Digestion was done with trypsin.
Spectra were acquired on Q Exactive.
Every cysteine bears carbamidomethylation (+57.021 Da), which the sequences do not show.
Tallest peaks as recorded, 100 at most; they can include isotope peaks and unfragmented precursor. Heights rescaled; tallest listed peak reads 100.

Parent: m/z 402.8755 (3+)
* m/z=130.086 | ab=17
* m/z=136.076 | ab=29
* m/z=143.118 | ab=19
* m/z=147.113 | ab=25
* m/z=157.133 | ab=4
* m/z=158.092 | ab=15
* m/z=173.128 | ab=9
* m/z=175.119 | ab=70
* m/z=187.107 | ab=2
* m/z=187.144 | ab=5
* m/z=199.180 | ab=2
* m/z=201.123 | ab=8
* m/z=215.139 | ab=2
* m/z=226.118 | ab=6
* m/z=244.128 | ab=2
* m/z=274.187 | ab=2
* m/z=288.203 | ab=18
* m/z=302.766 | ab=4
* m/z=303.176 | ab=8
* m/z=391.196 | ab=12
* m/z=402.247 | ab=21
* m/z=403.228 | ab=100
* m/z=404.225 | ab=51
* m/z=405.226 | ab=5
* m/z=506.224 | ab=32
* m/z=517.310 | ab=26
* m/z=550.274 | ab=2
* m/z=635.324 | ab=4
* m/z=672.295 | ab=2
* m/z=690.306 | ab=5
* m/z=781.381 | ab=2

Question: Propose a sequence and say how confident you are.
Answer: N[Deamidated]KFDPSLTQR, probability 0.99

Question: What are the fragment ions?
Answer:
- 158.092: y1-NH3
- 173.128: internal SL-CO
- 175.119: y1
- 187.144: internal LT-CO
- 201.123: internal SL
- 215.139: internal LT
- 226.118: b2-H2O
- 244.128: b2
- 303.176: y2
- 391.196: b3
- 506.224: b4
- 517.310: y4
- 672.295: b6-H2O
- 690.306: b6

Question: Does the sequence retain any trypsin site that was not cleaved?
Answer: Uncut after K2; total 1.